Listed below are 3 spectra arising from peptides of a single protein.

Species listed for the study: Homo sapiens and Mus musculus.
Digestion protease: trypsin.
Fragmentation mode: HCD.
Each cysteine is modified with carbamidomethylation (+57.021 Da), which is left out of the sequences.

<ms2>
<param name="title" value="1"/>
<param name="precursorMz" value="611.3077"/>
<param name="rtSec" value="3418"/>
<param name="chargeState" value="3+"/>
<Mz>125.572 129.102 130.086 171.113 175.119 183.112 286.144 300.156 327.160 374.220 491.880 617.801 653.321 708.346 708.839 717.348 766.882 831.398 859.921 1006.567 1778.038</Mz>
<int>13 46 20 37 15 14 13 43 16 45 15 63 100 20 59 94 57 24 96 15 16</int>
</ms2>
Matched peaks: b2 at 171.113 | y1 at 175.119 | b3 at 300.156 | y6^2+ at 374.220 | y10^2+ at 617.801 | y11^2+ at 653.321 | y12-18^2+ at 708.346 | y12-17^2+ at 708.839 | y12^2+ at 717.348 | y13^2+ at 766.882 | y14^2+ at 831.398 | y15^2+ at 859.921
Suggested sequence: LGEVQAGWEDLRATMR (confident, 99%)

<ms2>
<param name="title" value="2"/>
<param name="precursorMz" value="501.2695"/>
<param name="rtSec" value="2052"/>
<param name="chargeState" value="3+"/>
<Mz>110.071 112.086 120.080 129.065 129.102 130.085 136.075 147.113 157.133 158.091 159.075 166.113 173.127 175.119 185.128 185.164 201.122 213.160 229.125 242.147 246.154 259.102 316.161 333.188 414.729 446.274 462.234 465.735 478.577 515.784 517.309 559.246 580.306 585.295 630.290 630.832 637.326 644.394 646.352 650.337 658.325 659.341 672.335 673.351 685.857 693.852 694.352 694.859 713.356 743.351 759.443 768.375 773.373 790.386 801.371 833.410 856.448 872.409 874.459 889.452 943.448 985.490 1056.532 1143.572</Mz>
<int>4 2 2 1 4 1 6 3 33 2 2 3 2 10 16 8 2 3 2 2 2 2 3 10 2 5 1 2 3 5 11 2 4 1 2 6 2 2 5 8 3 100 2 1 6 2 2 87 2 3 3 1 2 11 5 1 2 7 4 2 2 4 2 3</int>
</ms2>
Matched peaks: imm R-17 at 112.086 | int. AG at 129.065 | a2 at 157.133 | y1-17 at 158.091 | int. GT at 159.075 | int. IS-28 at 173.127 | y1 at 175.119 | b2 at 185.128 | int. IS at 201.122 | b3 at 242.147 | y2 at 246.154 | y3-17 at 316.161 | y3 at 333.188 | y4 at 446.274 | y9^2+ at 515.784 | y5 at 517.309 | y10^2+ at 580.306 | y11^2+ at 630.832 | y6 at 646.352 | y12-18^2+ at 650.337 | y12^2+ at 659.341 | y13-18^2+ at 685.857 | y13^2+ at 694.859 | b8 at 856.448 | y8 at 874.459 | b9 at 985.490 | b10 at 1056.532
Suggested sequence: LAGTERDLEAISAR (confident, 99%)

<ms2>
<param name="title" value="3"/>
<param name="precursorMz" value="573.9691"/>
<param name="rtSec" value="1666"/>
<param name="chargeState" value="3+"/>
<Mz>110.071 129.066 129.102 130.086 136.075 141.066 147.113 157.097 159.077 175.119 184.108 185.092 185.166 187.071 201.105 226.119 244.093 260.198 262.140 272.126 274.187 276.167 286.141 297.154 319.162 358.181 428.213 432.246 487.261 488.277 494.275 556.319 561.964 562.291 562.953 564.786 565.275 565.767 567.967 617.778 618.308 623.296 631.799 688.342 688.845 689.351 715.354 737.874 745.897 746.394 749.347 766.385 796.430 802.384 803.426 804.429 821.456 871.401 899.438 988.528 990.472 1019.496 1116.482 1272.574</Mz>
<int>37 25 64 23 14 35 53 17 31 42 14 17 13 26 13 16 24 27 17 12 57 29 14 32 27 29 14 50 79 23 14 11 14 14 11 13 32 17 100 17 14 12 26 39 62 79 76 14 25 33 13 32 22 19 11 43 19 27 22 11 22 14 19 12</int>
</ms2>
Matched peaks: y1 at 175.119 | int. GPA at 226.119 | y6^2+ at 358.181 | y4 at 487.261 | b10-18^2+ at 494.275 | parent-18^3+ at 567.967 | y5 at 618.308 | y13^2+ at 689.351 | y6 at 715.354 | y14^2+ at 745.897 | y14^2+ isotope at 746.394 | y15^2+ at 796.430 | y7 at 802.384 | b8-17 at 804.429 | b8 at 821.456 | y8 at 899.438 | b10-17 at 988.528
Suggested sequence: QTLPRGPAPSPMPQSR (confident, 99%)

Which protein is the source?
Spectrin beta chain (Sptbn2, Q68FG2, Mus musculus).